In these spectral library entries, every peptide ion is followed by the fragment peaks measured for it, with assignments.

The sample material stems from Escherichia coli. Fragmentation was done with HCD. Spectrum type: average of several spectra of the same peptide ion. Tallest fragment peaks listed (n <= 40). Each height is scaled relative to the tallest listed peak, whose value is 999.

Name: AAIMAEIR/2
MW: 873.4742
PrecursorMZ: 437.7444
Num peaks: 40
102.055 321 immonium E
104.053 121 immonium M
110.071 123
115.087 301 a(2)
120.081 235
129.102 481
130.086 178
143.081 203 b(2)
147.113 298
155.081 208
157.134 148
158.092 135 y(1)-NH3
159.113 656
169.134 211
173.092 563
173.128 119
175.119 410 y(1)
185.129 165
187.108 190
201.087 412
204.134 133
217.137 204
232.140 340
234.145 454
256.165 145 b(3)
258.144 241
271.176 118 y(2)-NH3
276.156 166
282.181 188
288.203 529 y(2)
390.238 361
417.248 126 y(3)
461.272 622
488.281 549 y(4)
559.345 198
574.357 389
619.323 999 y(5)
687.444 258
732.410 277 y(6)
774.475 370
Match confidence: high, 99%